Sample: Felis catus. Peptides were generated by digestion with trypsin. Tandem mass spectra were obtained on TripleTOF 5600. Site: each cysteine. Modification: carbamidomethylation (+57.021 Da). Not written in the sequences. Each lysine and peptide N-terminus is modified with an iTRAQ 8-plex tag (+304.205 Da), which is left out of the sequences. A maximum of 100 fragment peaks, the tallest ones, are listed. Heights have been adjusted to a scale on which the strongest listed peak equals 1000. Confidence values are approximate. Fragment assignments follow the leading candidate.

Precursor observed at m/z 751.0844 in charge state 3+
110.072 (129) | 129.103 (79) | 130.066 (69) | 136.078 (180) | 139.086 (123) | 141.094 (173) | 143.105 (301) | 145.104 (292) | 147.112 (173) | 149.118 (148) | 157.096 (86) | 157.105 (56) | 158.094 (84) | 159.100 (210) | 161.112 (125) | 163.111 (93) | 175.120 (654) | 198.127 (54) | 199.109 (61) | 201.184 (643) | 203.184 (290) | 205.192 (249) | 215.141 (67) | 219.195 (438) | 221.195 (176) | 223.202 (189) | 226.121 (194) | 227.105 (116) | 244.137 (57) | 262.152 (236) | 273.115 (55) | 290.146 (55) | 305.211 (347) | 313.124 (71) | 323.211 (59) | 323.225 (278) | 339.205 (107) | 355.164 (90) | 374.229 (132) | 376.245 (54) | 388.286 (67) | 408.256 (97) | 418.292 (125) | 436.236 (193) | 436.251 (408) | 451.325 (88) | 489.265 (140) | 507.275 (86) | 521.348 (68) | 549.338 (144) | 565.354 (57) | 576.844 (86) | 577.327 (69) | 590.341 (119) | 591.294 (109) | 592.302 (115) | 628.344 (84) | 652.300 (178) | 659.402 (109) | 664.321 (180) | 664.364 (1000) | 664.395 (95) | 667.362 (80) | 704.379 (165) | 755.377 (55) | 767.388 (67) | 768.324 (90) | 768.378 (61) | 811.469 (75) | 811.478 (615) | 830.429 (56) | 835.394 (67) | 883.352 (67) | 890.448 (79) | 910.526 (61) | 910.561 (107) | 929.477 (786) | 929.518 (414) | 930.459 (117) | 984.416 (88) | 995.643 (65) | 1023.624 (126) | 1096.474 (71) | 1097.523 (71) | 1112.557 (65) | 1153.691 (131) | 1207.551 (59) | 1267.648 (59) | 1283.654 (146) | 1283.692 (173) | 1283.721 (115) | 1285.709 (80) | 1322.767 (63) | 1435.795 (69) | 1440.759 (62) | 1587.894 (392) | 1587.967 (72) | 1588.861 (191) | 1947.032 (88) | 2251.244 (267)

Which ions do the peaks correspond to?
ion	m/z
y1	175.120
y2	290.146
y5	591.294
y6	704.379
y8	929.477
y11	1587.894
b1	436.251
b2	549.338
b3	664.364
b5	890.448
b6	1322.767
y1-NH3	158.094
y2-NH3	273.115
a1	408.256
a2	521.348
prec	2251.244
int(PQL)	339.205
int(PEK)	659.402
tag ion	305.211

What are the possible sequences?
#1 MLDPEKPQLGMIDR (very strong, 99%)

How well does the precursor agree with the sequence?
The calculated m/z comes out at 751.0848, for an error of -0.5 ppm.